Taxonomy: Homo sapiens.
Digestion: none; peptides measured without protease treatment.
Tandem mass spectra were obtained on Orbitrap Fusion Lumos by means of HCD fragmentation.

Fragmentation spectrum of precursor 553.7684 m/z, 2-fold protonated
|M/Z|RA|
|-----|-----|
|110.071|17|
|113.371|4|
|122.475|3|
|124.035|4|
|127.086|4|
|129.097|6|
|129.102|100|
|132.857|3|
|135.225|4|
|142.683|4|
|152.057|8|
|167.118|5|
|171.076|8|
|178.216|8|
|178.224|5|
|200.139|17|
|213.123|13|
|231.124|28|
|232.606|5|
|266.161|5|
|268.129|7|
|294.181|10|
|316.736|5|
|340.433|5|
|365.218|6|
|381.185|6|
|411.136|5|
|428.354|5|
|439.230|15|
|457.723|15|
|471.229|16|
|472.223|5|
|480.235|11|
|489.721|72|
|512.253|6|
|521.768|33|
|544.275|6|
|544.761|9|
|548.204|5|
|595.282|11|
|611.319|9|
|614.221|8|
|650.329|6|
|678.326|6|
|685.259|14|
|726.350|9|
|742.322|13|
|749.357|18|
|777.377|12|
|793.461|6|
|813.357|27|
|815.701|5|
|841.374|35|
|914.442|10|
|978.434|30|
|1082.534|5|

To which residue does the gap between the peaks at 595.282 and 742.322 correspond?
The interval measures 147.040 and matches methionine (M) with oxidation, residue mass 147.035.

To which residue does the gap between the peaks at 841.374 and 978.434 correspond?
The spacing of 137.060 matches histidine (H), whose residue mass is 137.059.

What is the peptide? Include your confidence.
KHDDVM(ox)AKF
Confidence: 0.99
Could also be: none

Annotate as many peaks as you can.
110.071 (H immonium); 266.161 (b2); 294.181 (y2); 365.218 (y3); 381.185 (b3); 457.723 (y8-CH4SO 2+); 471.229 (b8 2+); 489.721 (y8 2+); 512.253 (y4); 521.768 (p-CH4SO 2+); 544.761 (p-H2O 2+); 595.282 (b5); 611.319 (y5); 726.350 (y6); 742.322 (b6); 749.357 (b7-CH4SO); 777.377 (y7-CH4SO); 813.357 (b7); 841.374 (y7); 914.442 (y8-CH4SO); 978.434 (y8)

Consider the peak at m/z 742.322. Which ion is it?
The m/z 742.322 peak is b6, meaning the first 6 residues (KHDDVM), charge 1+.

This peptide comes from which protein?
26S proteasome non-ATPase regulatory subunit 1 (PSMD1, Q99460), residues 720 to 728.